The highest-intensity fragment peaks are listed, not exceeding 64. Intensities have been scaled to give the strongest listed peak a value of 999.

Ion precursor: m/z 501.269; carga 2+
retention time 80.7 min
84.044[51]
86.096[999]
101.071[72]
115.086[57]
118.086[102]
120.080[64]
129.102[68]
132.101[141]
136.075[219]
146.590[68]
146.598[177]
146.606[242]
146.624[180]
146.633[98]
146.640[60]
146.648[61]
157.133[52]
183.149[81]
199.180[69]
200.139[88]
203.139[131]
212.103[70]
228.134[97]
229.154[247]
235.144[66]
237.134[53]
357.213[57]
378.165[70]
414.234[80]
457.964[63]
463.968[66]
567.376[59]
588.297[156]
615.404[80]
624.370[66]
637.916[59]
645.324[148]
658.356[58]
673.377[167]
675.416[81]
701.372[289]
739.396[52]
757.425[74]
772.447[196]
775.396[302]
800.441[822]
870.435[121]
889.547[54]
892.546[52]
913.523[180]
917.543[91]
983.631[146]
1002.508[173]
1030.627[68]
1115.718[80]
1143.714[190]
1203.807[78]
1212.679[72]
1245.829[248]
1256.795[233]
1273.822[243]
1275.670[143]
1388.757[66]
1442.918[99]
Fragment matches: 84.044 is Imm-Q-17, 86.096 is Imm-L/I, 101.071 is Imm-Q, 132.101 is y1, 136.075 is Imm-Y, 235.144 is a2, 357.213 is y3, 378.165 is b3, 414.234 is y4, 588.297 is b5, 624.370 is y6, 645.324 is b6, 739.396 is y7, 870.435 is b8
Match: YVDPLGPQI
Reliability: 0.99
Modified residues: none | Backbone bonds with an ion: 5 of 8 | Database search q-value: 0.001 | Taxon: Homo sapiens | Neutral mass: 1000.523 Da

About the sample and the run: Species of origin: Homo sapiens. Sample details: run type: fraction series; strain: SK-N-MC expressing HLA-A*02:01; material: cells; health: Ewing sarcoma; treatment: untreated; extract: HLA class I peptides (bb7.2 immunoprecipitation); fraction: 2. No protease digestion was performed before the peptides were measured. Instrument used: Orbitrap Fusion.